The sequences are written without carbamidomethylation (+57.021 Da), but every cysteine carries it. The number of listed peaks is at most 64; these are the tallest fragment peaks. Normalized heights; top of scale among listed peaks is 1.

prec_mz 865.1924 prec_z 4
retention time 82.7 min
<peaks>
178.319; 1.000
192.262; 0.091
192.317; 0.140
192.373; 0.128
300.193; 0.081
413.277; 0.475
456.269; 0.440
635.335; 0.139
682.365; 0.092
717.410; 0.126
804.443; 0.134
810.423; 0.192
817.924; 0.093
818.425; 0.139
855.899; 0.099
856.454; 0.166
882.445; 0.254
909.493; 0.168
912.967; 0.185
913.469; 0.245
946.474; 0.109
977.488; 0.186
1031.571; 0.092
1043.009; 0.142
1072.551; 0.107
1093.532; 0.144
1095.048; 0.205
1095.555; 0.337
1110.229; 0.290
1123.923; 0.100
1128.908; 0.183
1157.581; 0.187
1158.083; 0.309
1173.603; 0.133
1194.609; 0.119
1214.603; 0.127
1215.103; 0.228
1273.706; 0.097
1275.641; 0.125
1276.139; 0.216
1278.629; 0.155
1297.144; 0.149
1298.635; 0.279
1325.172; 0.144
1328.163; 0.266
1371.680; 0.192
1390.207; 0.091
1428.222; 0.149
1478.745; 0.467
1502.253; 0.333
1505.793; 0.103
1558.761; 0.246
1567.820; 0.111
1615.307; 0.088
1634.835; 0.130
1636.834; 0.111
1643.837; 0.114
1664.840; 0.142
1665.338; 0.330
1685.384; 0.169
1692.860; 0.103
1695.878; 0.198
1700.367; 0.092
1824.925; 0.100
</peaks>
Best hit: GQPREPQVYTLPPSQEEMTKNQVSLTCLVK (0.99)
Modified residues: only the fixed ones; Formula: C149H245N41O49S2; Mass error: +0.7 ppm; Explained intensity: 73%; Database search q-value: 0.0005; Protein: Immunoglobulin heavy constant gamma 4 (IGHG4, P01861); Residues: 221-250; Taxon: Homo sapiens; Precursor neutral mass: 3456.740 Da
Annotated peaks:
ion	m/z
c26(2+)	1478.745
c4	456.269
y19(2+) M+1	1095.555
z26(2+)	1502.253
c29(2+) M+1	1665.338
c20(2+) M+1	1158.083
c29(3+)	1110.229
c23(2+)	1328.163
z15(2+)	882.445
c27(2+)	1558.761
c16(2+) M+1	913.469
c21(2+) M+1	1215.103
z22(2+) M+1	1276.139
y19(2+)	1095.048
c15	1695.878
c7	810.423
c24(2+)	1371.680
c20(2+)	1157.581
c17(2+)	977.488
c16(2+)	912.967
z29(3+)	1128.908
c8	909.493
c22(2+)	1278.629
c25(2+)	1428.222
c19(2+)	1093.532
z23(2+)	1325.172
c29(2+)	1664.840
c18(2+)	1043.009
z14(2+) M+1	818.425
b11(2+)	635.335
z7	804.443
c10	1173.603
z14	1634.835
c21(2+)	1214.603
z6	717.410
z22(2+)	1275.641
c14	1567.820
y28(2+)	1636.834
z16(2+)	946.474
c9	1072.551
z13	1505.793
z29(2+)	1692.860
c16	1824.925
z11	1273.706
z14(2+)	817.924
z9	1031.571
c6	682.365
c28(2+)	1615.307
internal VSL	300.193

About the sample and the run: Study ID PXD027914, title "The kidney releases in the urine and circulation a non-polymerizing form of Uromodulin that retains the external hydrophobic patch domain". The biological source of the sample is Homo sapiens. Sample conditions: method: Orbitrap Fusion Lumos, trypsin digest, EThcD. Proteins were proteolysed with trypsin. Ion dissociation was performed by EThcD.